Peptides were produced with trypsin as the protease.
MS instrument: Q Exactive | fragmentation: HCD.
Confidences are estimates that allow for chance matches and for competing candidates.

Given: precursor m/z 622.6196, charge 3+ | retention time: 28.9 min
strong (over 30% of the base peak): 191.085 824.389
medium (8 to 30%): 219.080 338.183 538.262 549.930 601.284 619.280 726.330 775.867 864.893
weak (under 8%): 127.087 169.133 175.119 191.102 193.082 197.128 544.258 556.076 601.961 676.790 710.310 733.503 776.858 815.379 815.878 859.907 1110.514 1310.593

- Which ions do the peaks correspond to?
  175.119: y1 +R
338.183: y2 +Y
538.262: y4 +AE
710.310: y6 +GD
619.280: y10 2+
676.790: y11 2+ +D
726.330: y12 2+ +V
775.867: y13 2+ +V
824.389: y14 2+ +P
549.930: y14 3+
859.907: y15 2+ +A
219.080: b2 +M(ox)A
815.379: y14-H2O 2+
815.878: y14-NH3 2+
191.085: a2
601.284: parent-CH4SO 3+
169.133: internal-PV-CO
197.128: internal-PV

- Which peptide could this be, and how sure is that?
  {"M(ox)APVVDRQNEGDAEYR": "near certain, 99%"}